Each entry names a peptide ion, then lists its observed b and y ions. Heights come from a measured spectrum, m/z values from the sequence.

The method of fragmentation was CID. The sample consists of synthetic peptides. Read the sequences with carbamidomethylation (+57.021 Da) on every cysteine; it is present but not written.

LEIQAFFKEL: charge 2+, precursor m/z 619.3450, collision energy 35
243.134/40% b2
261.145/7% y2
356.218/7% b3
389.239/26% y3
441.740/3% y7²⁺
484.277/8% b4
489.276/6% b8²⁺
498.282/18% y8²⁺
536.308/24% y4
553.798/100% b9²⁺
555.314/18% b5
562.803/2% y9²⁺
683.376/25% y5
702.382/21% b6
754.413/29% y6
849.451/36% b7
882.472/21% y7
977.545/36% b8
995.556/30% y8
1106.588/31% b9
1124.599/3% y9

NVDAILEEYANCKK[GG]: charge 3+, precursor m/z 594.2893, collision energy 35
214.119/3% b2
261.156/2% y1
329.146/2% b3
332.166/1% y4²⁺
367.684/1% y5²⁺
400.183/2% b4
449.216/2% y6²⁺
513.267/2% b5
513.737/3% y7²⁺
549.281/2% y3
578.259/5% y8²⁺
626.351/2% b6
634.801/7% y9²⁺
663.324/4% y4
691.343/6% y10²⁺
726.861/7% y11²⁺
734.361/3% y5
755.393/1% b7
760.856/2% b13²⁺
784.375/100% y12²⁺
833.909/4% y13²⁺
884.436/2% b8

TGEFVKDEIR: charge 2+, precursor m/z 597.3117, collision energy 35
175.119/4% y1
288.119/92% b3
330.687/4% y5²⁺
331.679/2% b6²⁺
380.222/2% y6²⁺
389.193/2% b7²⁺
417.246/34% y3
435.187/21% b4
453.714/43% b8²⁺
510.256/1% b9²⁺
518.277/24% y8²⁺
532.273/51% y4
534.256/16% b5
546.788/30% y9²⁺
660.367/100% y5
662.351/5% b6
759.436/67% y6
777.378/21% b7
906.420/97% b8
1019.504/8% b9
1035.547/4% y8

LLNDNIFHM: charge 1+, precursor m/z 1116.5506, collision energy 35
341.218/2% b3
434.186/17% y3
456.245/2% b4
547.270/7% y4
570.288/9% b5
661.313/14% y5
683.372/20% b6
776.340/4% y6
830.441/11% b7
890.383/14% y7
967.500/100% b8
1003.467/2% y8

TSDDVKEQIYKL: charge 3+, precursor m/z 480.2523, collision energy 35
189.087/12% b2
212.134/2% y3²⁺
260.197/4% y2
304.114/4% b3
323.656/3% b6²⁺
332.705/1% y5²⁺
388.177/4% b7²⁺
397.226/7% y6²⁺
419.141/12% b4
423.260/39% y3
452.206/22% b8²⁺
461.274/19% y7²⁺
508.748/2% b9²⁺
510.808/28% y8²⁺
518.209/6% b5
536.344/7% y4
568.322/38% y9²⁺
590.280/2% b10²⁺
625.835/100% y10²⁺
646.304/5% b6
654.328/14% b11²⁺
664.403/13% y5
669.351/33% y11²⁺
775.347/3% b7
793.445/2% y6